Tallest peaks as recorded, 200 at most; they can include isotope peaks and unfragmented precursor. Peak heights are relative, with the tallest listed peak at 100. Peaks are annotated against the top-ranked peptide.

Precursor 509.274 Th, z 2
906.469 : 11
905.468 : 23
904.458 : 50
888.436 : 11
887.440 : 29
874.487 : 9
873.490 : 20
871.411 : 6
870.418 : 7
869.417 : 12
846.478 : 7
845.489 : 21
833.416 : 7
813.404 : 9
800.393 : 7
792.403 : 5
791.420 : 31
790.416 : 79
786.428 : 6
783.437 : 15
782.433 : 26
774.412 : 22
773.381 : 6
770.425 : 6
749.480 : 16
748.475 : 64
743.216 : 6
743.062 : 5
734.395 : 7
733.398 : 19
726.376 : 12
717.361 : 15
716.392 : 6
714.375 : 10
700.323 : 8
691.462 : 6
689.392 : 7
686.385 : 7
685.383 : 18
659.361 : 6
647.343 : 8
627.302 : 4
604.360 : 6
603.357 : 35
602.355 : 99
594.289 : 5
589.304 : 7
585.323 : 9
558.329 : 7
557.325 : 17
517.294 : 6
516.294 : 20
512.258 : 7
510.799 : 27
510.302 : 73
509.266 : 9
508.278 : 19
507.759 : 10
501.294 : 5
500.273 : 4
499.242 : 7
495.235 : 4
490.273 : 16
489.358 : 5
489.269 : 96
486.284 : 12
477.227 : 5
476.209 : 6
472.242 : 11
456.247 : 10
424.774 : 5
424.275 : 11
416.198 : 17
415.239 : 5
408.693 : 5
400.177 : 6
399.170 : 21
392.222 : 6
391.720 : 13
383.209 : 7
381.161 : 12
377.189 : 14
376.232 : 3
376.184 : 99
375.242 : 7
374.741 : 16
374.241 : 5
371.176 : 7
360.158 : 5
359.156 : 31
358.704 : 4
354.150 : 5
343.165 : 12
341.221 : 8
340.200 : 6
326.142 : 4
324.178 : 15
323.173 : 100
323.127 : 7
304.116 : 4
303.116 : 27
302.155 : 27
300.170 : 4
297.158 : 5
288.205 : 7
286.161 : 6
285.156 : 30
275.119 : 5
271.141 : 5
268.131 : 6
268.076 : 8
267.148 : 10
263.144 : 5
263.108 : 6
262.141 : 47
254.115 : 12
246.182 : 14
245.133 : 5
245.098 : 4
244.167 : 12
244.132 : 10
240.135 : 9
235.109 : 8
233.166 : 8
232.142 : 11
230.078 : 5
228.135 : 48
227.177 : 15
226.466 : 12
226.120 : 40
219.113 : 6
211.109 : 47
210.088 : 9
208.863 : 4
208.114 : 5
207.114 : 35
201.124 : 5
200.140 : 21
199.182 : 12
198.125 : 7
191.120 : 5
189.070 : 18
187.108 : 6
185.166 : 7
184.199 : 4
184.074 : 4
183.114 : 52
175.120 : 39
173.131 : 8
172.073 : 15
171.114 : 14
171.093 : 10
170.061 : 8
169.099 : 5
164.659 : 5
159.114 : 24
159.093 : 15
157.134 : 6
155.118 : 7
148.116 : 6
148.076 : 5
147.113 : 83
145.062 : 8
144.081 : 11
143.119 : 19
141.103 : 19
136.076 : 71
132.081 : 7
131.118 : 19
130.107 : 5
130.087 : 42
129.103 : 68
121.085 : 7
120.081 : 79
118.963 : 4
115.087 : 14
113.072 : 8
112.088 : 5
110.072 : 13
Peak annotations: y1 147.113, y2 262.141, y3 376.184, y4 489.269, y5 602.355, y6 733.398, y7 790.416, y8 904.458, b2 228.135, b3 285.156, b4 416.198, y1-18 129.103, y1-17 130.087, y2-18 244.132, y3-17 359.156, y4-17 472.242, y5-17 585.323, y8-17 887.440, b2-17 211.109, b3-18 267.148, b3-17 268.131, b4-17 399.170, b5-17 512.258, a2 200.140, precursor-18(2+) 500.273, int. GML 302.155, int. NGM 303.116, int. LLN 341.221, int. LND 343.165, int. GMLL 415.239, int. LLND 456.247, y1-18+i 130.107, y1+i 148.116, y2+i 263.144, b3+i 286.161, y3-17+i 360.158, y3+i 377.189, b4-17+i 400.177, y4+i 490.273, y5+i 603.357, y5+2i 604.360, y6+i 734.395, y7+i 791.420, y8-17+i 888.436, y8+i 905.468, y8+2i 906.469
ID: LNGMLLNDK
Certainty: 70%
Alternatives: LNGMLINDK - 30%
The sequence fits with Ile and with Leu.
Precursor neutral mass: 1016.533 Da

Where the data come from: The digest was prepared with trypsin. Precursor fragmentation: HCD.